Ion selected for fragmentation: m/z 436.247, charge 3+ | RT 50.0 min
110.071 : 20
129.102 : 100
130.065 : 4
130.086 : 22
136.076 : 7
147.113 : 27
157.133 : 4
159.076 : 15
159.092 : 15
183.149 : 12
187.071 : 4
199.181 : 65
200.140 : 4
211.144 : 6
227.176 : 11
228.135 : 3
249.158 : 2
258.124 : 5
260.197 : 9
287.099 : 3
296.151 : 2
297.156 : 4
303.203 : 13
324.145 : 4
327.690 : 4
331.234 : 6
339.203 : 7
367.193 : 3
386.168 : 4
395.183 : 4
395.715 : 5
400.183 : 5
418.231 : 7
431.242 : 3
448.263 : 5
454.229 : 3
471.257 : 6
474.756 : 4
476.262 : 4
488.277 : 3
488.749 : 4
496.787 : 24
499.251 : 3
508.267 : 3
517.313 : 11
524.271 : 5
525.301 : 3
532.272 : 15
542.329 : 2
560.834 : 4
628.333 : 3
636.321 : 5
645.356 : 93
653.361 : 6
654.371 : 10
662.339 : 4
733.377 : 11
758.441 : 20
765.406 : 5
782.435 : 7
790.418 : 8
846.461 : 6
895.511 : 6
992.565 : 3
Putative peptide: DAKPLQHWALK (confidence 0.99)
PTMs: none; Elemental formula: C61H95N17O15; Monoisotopic mass: 1305.7194 Da; Cleavages seen: 9 of 10; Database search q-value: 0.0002; Precursor neutral mass: 1305.719 Da; Stretches of unproven order: D1-A2
Peaks accounted for:
110.071 : 20 (immonium H)
129.102 : 100 (y1-H2O)
130.065 : 4 (unknown)
130.086 : 22 (y1-NH3)
136.076 : 7 (unknown)
147.113 : 27 (y1)
157.133 : 4 (unknown)
159.076 : 15 (a2)
159.092 : 15 (immonium W)
183.149 : 12 (unknown)
187.071 : 4 (b2)
199.181 : 65 (unknown)
200.140 : 4 (unknown)
211.144 : 6 (unknown)
227.176 : 11 (unknown)
228.135 : 3 (unknown)
249.158 : 2 (unknown)
258.124 : 5 (unknown)
260.197 : 9 (y2)
287.099 : 3 (unknown)
296.151 : 2 (unknown)
297.156 : 4 (b3-H2O)
303.203 : 13 (unknown)
324.145 : 4 (unknown)
327.690 : 4 (y5(2+))
331.234 : 6 (y3)
339.203 : 7 (int(PLQ))
367.193 : 3 (unknown)
386.168 : 4 (unknown)
395.183 : 4 (int(HWA))
395.715 : 5 (b7(2+))
400.183 : 5 (unknown)
418.231 : 7 (unknown)
431.242 : 3 (unknown)
448.263 : 5 (y7(2+))
454.229 : 3 (unknown)
471.257 : 6 (unknown)
474.756 : 4 (unknown)
476.262 : 4 (int(PLQH))
488.277 : 3 (y8-NH3(2+))
488.749 : 4 (b8(2+))
496.787 : 24 (y8(2+))
499.251 : 3 (unknown)
508.267 : 3 (int(HWAL))
517.313 : 11 (y4)
524.271 : 5 (b9(2+))
525.301 : 3 (b5)
532.272 : 15 (unknown)
542.329 : 2 (unknown)
560.834 : 4 (y9(2+))
628.333 : 3 (unknown)
636.321 : 5 (unknown)
645.356 : 93 (unknown)
653.361 : 6 (b6)
654.371 : 10 (y5)
662.339 : 4 (int(PLQHW))
733.377 : 11 (int(PLQHWA))
758.441 : 20 (unknown)
765.406 : 5 (y6-NH3)
782.435 : 7 (y6)
790.418 : 8 (b7)
846.461 : 6 (unknown)
895.511 : 6 (y7)
992.565 : 3 (y8)

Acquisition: Peptides were generated by digestion with trypsin. Run on Orbitrap Exploris 480, fragmented with HCD.